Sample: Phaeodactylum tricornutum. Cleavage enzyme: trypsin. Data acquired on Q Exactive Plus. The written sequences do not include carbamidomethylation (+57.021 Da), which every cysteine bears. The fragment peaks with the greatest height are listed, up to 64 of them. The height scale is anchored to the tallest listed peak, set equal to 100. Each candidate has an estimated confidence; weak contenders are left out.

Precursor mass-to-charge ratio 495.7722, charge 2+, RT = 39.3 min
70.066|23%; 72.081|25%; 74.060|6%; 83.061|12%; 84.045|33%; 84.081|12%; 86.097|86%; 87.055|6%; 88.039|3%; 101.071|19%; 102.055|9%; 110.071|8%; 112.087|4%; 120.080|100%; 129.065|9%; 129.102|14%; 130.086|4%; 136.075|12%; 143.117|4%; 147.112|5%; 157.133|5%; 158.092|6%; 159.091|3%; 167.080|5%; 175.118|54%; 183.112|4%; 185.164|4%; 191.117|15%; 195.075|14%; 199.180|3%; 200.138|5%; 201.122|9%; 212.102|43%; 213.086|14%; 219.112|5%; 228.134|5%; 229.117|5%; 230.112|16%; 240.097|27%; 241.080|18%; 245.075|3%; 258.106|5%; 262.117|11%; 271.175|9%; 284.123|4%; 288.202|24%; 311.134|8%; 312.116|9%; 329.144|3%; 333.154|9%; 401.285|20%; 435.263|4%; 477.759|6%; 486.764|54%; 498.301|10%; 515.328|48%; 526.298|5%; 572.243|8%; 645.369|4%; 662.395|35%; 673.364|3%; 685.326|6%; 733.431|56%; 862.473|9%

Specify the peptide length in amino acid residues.
It contains 8 residues.

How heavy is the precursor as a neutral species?
It is 989.530 Da, since (m/z − 1.00728) × 2 gives that value.

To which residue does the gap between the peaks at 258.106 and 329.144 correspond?
Taking the difference yields 71.038, in agreement with alanine (A), residue mass 71.037.

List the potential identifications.
QEAFNIIR, confident

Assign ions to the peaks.
immonium F (120.080), immonium L/I (86.097), y_6 (733.431), precursor-H2O++ (486.764), y_1 (175.118), y_4 (515.328), y_5 (662.395), immonium E-H2O (84.045), b_2-H2O (240.097), y_2 (288.202), y_3 (401.285), a_1 (101.071), b_2-NH3 (241.080), a_2 (230.112), internal AF-CO (191.117), internal FN (262.117), y_4-NH3 (498.301), y_7 (862.473), y_2-NH3 (271.175), b_3-NH3 (312.116), immonium E (102.055), internal AFN (333.154), b_5-H2O (572.243), b_3-H2O (311.134), y_1-NH3 (158.092), immonium N (87.055), b_6-H2O (685.326), b_2 (258.106), internal AF (219.112), internal NI (228.134), internal NI-CO (200.138), y_5-NH3 (645.369), immonium R-NH3 (112.087), b_3 (329.144)

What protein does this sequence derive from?
Histidine--tRNA ligase, cytoplasmic (PTTT1_LOCUS33023, A0A8J9T006), residues 18 to 25.

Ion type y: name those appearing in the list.
y1, y2, y3, y4, y5, y6 and y7.